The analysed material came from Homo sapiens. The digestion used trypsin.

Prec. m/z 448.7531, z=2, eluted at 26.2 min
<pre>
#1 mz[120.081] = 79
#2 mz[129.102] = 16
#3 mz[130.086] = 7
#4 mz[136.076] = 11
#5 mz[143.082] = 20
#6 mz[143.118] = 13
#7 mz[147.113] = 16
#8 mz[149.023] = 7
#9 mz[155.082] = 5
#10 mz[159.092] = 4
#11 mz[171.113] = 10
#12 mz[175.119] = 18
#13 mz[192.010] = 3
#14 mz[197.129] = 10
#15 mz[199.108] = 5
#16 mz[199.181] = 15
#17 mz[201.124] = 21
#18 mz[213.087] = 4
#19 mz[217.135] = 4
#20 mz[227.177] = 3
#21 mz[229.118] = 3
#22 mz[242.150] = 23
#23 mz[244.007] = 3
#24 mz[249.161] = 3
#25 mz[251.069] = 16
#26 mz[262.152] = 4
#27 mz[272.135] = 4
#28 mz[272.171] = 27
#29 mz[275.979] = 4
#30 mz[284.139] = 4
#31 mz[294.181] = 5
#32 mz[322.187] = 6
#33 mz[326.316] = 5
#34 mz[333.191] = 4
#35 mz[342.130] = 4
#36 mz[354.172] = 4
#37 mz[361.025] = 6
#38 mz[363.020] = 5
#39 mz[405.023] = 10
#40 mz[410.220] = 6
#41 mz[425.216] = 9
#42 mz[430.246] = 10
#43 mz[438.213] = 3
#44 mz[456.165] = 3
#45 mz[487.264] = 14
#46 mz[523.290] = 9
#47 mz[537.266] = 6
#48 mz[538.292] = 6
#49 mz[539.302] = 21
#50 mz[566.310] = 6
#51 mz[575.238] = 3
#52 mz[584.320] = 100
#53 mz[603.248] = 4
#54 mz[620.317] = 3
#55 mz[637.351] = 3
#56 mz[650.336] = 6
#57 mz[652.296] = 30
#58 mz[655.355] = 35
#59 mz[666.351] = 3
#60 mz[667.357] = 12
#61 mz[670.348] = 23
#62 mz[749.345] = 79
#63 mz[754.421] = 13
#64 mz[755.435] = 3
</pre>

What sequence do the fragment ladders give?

Precursor at m/z 448.7531 and 2+, hence neutral mass 895.492 Da.

For the y series, read from the C-terminus and start from water plus a proton (19.018):
y1 147.113: +128.095 = K
y2 333.191: +186.078 = W
y3 430.246: +97.055 = P
y4 487.264: +57.018 = G
y5 584.320: +97.056 = P
y6 655.355: +71.035 = A
y7 754.421: +99.066 = V
The last y ion falls 142.08 short of MH+, which corresponds to maybe A + A

Beginning at a proton (1.007), read the b ions from the N-terminus:
b2 143.082: +142.075 = maybe A + A
b3 242.150: +99.068 = V

These singly charged ions give only part of the sequence: [142.075 Da]VAPGPWK.

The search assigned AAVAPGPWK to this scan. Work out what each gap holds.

142.075 = AA (calculated 142.074)
The peptide's calculated mass is 895.492 Da.

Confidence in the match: firm, 99%
Assignments: y1 +K at 147.113; y2 +W at 333.191; y3 +P at 430.246; y4 +G at 487.264; y5 +P at 584.320; y6 +A at 655.355; y7 +V at 754.421; b2 +AA at 143.082; b3 +V at 242.150; y1-H2O at 129.102; y1-NH3 at 130.086; int(PGPW) at 438.213; imm(W) at 159.092